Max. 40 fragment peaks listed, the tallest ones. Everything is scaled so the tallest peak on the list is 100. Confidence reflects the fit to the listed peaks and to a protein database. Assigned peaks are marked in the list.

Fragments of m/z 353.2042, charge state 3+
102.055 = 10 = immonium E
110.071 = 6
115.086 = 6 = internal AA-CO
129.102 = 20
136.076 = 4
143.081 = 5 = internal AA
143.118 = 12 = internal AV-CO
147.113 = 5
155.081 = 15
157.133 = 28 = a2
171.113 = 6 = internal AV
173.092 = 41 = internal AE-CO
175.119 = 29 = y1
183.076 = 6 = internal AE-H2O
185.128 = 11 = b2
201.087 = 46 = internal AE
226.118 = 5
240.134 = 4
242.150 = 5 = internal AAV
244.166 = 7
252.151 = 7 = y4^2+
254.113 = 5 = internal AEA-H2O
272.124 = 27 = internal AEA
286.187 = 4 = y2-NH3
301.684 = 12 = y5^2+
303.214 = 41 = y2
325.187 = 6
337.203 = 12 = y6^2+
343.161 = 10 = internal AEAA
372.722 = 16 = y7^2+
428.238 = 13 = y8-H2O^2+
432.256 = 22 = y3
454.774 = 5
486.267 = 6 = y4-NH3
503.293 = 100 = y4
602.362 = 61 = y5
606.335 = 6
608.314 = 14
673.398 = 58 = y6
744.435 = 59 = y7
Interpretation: LAEAAVAEKR
ID confidence: firm, 99%
Calculated mass: 1056.5928 Da | Precursor mass error: -1.9 ppm | Bonds covered: 8 of 9 | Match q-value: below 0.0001 | Protein match: Integrator complex subunit 1 (INTS1, Q8N201) | Location: 92-101 | Organism: Homo sapiens | Neutral mass: 1056.591 Da | Residues whose order the peaks leave open: L1-A2

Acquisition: Sample from Homo sapiens. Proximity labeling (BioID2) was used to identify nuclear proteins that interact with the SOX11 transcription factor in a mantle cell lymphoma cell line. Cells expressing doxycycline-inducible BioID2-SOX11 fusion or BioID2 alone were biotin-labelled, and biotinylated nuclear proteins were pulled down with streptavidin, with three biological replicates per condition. Recorded for this sample: strain: JVM2; material: nuclear protein extract; genotype: BioID2-SOX11 fusion; treatment: doxycycline 0.1 ug/mL and biotin 50 uM; time: 24 h; extract: streptavidin pull-down of biotinylated proteins. Protease for the digest: trypsin. Spectra were acquired by HCD fragmentation; the instrument was Orbitrap Fusion Lumos.